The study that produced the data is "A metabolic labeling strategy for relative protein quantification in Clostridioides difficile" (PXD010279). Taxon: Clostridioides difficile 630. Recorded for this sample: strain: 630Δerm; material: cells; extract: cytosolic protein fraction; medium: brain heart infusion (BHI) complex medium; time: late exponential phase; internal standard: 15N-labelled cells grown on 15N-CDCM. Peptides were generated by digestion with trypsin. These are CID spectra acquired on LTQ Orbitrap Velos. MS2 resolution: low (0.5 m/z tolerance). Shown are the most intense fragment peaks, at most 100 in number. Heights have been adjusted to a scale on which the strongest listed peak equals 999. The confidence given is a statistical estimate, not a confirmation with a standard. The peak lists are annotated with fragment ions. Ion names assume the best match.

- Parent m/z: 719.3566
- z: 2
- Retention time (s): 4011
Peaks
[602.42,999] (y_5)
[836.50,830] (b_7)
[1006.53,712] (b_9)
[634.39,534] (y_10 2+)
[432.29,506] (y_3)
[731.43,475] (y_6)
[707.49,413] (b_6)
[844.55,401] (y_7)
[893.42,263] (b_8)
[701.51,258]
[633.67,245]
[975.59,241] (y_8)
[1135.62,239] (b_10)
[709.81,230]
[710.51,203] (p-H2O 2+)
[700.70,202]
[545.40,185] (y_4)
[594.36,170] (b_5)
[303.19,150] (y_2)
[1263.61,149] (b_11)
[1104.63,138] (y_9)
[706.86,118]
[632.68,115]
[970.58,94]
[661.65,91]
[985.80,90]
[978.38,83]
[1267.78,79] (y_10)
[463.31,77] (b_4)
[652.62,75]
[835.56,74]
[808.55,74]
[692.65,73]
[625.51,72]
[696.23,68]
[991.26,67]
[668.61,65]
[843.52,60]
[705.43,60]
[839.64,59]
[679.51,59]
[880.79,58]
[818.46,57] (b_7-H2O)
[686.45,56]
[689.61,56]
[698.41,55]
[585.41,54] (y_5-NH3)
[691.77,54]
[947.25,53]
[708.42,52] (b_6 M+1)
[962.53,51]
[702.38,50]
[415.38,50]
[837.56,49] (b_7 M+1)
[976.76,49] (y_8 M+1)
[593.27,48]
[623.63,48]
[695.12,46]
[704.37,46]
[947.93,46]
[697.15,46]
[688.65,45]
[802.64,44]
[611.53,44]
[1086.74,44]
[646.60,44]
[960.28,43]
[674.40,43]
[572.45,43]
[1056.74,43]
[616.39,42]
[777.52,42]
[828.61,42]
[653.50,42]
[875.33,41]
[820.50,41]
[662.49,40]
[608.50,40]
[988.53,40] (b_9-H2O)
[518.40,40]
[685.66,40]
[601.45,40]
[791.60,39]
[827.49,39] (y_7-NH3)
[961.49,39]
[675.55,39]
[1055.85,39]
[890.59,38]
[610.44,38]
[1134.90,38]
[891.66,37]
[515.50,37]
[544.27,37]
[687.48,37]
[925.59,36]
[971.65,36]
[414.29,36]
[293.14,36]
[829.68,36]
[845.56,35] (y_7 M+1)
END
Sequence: AVYEMLEGLEQR
Probability: 99%
Theoretical neutral mass: 1436.6970 Da; Mass error: +1.2 ppm; Bonds covered: 10 of 11; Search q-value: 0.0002; Taxon: Clostridioides difficile; Measured neutral mass: 1436.699 Da; Order not shown by the fragments: A1-V2